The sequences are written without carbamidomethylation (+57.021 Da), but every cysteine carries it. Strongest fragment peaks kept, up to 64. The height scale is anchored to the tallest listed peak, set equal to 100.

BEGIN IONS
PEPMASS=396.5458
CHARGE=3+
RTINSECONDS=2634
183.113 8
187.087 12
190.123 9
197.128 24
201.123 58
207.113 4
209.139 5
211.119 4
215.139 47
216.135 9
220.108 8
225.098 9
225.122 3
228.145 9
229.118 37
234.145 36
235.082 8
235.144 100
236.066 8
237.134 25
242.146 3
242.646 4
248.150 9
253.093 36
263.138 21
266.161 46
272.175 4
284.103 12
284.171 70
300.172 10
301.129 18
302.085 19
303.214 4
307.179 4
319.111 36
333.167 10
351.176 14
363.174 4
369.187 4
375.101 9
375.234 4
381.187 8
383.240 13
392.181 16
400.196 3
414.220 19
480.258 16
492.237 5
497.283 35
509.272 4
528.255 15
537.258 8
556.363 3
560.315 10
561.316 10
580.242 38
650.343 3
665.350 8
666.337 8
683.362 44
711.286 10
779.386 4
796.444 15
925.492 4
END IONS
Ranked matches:
1. YVELWNVHK	very strong, 99%
PTMs: none | Monoisotopic mass: 1186.6135 Da | Mass error: +1.7 ppm | Backbone bonds with an ion: 6 of 8 | Residues whose order the peaks leave open: Y1-V2, H8-K9
Assigned peaks: [(284.171, "y(2)"), (383.240, "y(3)"), (497.283, "y(4)"), (683.362, "y(5)"), (796.444, "y(6)"), (925.492, "y(7)"), (263.138, "b(2)"), (392.181, "b(3)"), (266.161, "y(2)-H2O"), (480.258, "y(4)-NH3"), (666.337, "y(5)-NH3"), (235.144, "a(2)"), (351.176, "int(NVH)"), (400.196, "int(WNV)"), (537.258, "int(WNVH)")]

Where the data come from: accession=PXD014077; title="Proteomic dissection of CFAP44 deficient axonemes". Material from Leishmania mexicana MHOM/GT/2001/U1103 was analysed. Conditions of this sample: strain: MHOM/GT/2001/U1103 Cas9 T7; material: flagellar skeletons (axonemes) of promastigotes; genotype: parental (Cas9 T7); extract: detergent- and salt-insoluble flagellar skeleton fraction. The peptides come from proteins digested with trypsin. Acquisition details: instrument Q Exactive, fragmentation HCD.